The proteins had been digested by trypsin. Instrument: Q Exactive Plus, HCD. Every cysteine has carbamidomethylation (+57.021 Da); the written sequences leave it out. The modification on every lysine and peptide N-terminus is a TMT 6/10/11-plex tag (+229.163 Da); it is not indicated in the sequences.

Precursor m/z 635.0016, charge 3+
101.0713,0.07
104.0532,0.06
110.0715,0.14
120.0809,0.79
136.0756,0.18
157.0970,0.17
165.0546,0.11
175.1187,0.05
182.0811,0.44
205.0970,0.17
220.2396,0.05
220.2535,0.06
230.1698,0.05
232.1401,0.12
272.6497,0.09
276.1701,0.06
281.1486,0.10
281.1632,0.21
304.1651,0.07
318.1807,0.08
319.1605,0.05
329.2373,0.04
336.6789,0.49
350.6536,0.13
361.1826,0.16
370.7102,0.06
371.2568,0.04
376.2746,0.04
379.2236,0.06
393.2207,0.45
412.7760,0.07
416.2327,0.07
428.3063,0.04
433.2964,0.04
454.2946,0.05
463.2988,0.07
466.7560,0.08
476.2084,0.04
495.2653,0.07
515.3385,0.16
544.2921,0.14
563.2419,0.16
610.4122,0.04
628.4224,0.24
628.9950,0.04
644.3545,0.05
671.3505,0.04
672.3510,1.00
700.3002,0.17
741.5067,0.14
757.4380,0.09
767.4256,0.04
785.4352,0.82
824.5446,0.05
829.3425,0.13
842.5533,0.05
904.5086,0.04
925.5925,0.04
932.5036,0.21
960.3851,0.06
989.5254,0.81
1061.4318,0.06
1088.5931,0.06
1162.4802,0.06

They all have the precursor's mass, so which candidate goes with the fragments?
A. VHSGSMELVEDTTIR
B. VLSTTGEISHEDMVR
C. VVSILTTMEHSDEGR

VVSILTTMEHSDEGR, labeled C. Number of matched b and y ions: 2 for A, 2 for B and 17 for C.

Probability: 99%
Fragment matches:
104.0532,imm. M
110.0715,imm. H
175.1187,y(1)
230.1698,cleaved tag
232.1401,y(2)
329.2373,b(1)
350.6536,y(6) 2+
361.1826,y(3)
428.3063,b(2)
476.2084,y(4)
515.3385,b(3)
563.2419,y(5)
610.4122,b(4)-H2O
628.4224,b(4)
628.9950,prec-H2O 3+
700.3002,y(6)
741.5067,b(5)
824.5446,b(6)-H2O
829.3425,y(7)
842.5533,b(6)
925.5925,b(7)-H2O
960.3851,y(8)
1061.4318,y(9)
1162.4802,y(10)